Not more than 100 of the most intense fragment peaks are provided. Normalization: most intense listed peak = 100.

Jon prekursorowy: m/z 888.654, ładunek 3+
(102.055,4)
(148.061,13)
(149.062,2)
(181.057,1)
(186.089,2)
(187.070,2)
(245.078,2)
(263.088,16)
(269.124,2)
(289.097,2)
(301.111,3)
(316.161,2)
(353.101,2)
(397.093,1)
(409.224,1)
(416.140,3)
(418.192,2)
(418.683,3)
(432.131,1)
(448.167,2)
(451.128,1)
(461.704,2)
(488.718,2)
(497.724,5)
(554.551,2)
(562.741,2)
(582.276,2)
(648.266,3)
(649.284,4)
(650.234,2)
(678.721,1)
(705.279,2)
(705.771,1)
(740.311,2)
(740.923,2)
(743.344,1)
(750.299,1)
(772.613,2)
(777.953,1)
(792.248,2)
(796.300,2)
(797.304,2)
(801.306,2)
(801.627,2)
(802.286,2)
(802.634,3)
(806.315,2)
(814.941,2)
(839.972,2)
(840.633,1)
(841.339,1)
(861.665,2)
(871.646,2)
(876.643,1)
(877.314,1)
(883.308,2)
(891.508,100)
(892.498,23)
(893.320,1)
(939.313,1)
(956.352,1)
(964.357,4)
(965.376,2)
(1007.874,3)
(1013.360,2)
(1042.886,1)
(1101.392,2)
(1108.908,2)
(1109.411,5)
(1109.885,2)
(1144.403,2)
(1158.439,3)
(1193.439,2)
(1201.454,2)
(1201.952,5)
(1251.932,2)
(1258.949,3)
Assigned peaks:
a1: 102.055
y1: 148.061
y2-H2O: 245.078
y2: 263.088
b2-NH3: 269.124
int. DNAD: 416.140
y4: 448.167
y6: 650.234
b13^2: 705.279
b15-NH3^2: 797.304
y9: 939.313
b18^2: 964.357
b19^2: 1007.874
b20-NH3^2: 1042.886
b21^2: 1108.908
b23^2: 1201.454
b23^2 iso1: 1201.952
b24^2: 1258.949
Proposed peptide: ERPEHAESADGDDSNDSDSSDNADE, weak, 60%; alternatively ERPEHADSAEGDDSNDSDSSDNADE, very weak, 25%
The fragments do not clearly separate these candidates.
Precursor neutral mass: 2662.940 Da

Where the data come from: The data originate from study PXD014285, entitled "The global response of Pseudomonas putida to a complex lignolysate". The analysed material came from Pseudomonas putida KT2440. Experimental condition: strain: KT2440; material: cell pellet; time: 10 hours. The proteins underwent trypsin digestion. Instrument | 6550 iFunnel Q-TOF LC/MS.